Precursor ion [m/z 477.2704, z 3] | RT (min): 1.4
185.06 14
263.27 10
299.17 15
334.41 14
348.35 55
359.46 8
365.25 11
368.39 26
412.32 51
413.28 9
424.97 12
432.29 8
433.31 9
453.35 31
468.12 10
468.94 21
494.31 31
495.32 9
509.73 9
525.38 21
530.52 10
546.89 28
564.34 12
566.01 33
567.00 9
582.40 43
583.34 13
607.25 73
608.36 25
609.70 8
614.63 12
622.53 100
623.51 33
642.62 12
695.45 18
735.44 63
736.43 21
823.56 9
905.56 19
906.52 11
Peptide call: (ac)-AANIIGIQIEFAK (fairly confident, 85%)
Modified residues: acetylation on the N-terminus
Precursor mass error: -5.8 ppm
Explained intensity: 66%
Bond coverage: 10 of 12
Neutral mass: 1428.789 Da
Peak assignments:
ion	m/z
y5 or b11++	607.25
y6	735.44
b7++	348.35
b8++ or b4	412.32
b6	582.40
y4	494.31
y8++	453.35
y6++	368.39
b5	525.38
y6 iso1	736.43
b9++	468.94
y8	905.56
b7	695.45
b3	299.17
b2	185.06
b6 iso1	583.34
b6-H2O	564.34
b12++	642.62
y7++	424.97
y3	365.25
y8 iso1	906.52
y9++	509.73
b8	823.56
y4 iso1	495.32
y6-H2O++	359.46

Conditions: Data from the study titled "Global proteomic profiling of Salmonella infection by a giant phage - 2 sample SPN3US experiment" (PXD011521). Cells pelleted and boiled in SDS buffer; SDS-PAGE with six gel slices per lane; TCEP reduction, iodoacetamide alkylation, trypsin digestion; label-free HPLC-ESI-MS/MS on an LTQ Orbitrap Velos Pro. The proteins had been digested by trypsin. The data come from LTQ Orbitrap Velos. The fragment scans are low resolution (about ±0.5 m/z).